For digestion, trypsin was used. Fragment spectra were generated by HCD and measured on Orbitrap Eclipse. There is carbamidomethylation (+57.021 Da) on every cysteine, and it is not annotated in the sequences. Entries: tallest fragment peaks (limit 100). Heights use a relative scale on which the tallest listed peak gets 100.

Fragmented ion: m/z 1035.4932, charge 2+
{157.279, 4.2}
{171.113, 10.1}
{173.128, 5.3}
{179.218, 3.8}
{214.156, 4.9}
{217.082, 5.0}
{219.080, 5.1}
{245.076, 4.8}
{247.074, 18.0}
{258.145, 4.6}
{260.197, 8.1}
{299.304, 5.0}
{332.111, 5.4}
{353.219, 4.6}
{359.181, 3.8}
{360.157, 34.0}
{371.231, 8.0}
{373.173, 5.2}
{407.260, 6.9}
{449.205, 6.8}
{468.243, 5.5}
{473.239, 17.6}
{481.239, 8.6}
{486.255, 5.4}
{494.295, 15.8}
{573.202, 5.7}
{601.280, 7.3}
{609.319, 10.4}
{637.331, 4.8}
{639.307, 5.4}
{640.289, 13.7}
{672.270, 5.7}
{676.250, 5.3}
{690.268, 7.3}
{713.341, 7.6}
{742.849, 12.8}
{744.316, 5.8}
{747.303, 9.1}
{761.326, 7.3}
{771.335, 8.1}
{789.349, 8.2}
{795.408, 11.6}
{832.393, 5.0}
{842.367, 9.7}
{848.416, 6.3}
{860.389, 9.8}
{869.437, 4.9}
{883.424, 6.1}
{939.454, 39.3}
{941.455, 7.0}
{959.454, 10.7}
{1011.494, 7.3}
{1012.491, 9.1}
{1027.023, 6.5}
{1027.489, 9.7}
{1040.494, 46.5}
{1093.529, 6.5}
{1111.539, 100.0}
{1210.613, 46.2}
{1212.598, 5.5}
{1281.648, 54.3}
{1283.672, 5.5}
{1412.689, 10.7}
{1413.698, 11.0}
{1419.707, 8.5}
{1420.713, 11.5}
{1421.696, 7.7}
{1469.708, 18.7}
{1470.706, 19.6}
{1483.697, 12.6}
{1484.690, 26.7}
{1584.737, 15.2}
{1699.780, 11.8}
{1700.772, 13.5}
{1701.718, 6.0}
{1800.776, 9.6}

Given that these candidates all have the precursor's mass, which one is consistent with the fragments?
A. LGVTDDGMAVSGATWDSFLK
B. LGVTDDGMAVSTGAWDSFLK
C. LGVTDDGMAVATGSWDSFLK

Choose C, LGVTDDGMAVATGSWDSFLK. Series b and y, matched ions: 20 for A, 20 for B and 22 for C.

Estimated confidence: 99%
Ion assignments: 1111.539 (y10), 1281.648 (y12), 1040.494 (y9), 1210.613 (y11), 939.454 (y8), 1470.706 (y14 isotope), 1469.708 (y14), 494.295 (y4), 1584.737 (y15), 640.289 (b7-H2O), 1700.772 (y16 isotope), 1699.780 (y16), 795.408 (y6), 1413.698 (y13 isotope), 1412.689 (y13), 959.454 (b10), 609.319 (y5), 171.113 (b2), 860.389 (b9), 842.367 (b9-H2O), 1800.776 (y17), 1012.491 (b11-H2O), 789.349 (b8), 260.197 (y2), 771.335 (b8-H2O), 371.231 (b4), 601.280 (b6), 941.455 (b10-H2O), 407.260 (y3), 1093.529 (y10-H2O), 468.243 (b5-H2O), 332.111 (internal-TDD), 486.255 (b5), 373.173 (internal-GVTD), 217.082 (internal-TD), 353.219 (b4-H2O), 258.145 (internal-GVT)